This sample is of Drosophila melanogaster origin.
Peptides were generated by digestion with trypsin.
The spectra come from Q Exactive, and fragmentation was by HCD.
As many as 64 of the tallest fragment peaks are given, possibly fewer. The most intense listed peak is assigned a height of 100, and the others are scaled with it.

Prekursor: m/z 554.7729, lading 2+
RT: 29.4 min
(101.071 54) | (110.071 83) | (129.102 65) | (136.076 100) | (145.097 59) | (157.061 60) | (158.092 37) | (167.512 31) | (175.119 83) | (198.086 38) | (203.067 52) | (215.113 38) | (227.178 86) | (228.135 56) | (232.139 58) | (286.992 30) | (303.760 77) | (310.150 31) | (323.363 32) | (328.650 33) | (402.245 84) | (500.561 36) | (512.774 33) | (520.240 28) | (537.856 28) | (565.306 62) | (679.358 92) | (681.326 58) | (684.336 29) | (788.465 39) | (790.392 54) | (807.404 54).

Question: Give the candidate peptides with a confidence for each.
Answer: SDVQNYGIGR
Match probability: 99%
Runners-up: none found

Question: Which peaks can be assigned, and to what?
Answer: y1+ = 175.119 | y2+ = 232.139 | y4+ = 402.245 | y5+ = 565.306 | y6+ = 679.358 | y7+ = 807.404 | b2+ = 203.067 | y1-NH3+ = 158.092 | y2-NH3+ = 215.113 | y7-NH3+ = 790.392 | int(VQ) = 228.135 | Imm-Q = 101.071 | Imm-Y = 136.076

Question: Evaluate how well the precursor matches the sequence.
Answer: Theoretical m/z 554.7727; mass error +0.3 ppm.

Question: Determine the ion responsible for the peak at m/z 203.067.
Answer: It is b2+ at m/z 203.067: the first 2 residues (SD), charge 1+.

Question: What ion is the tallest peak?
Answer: Assignment for m/z 136.076: Imm-Y, i.e. the immonium ion of tyrosine.

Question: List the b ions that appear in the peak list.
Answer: b2.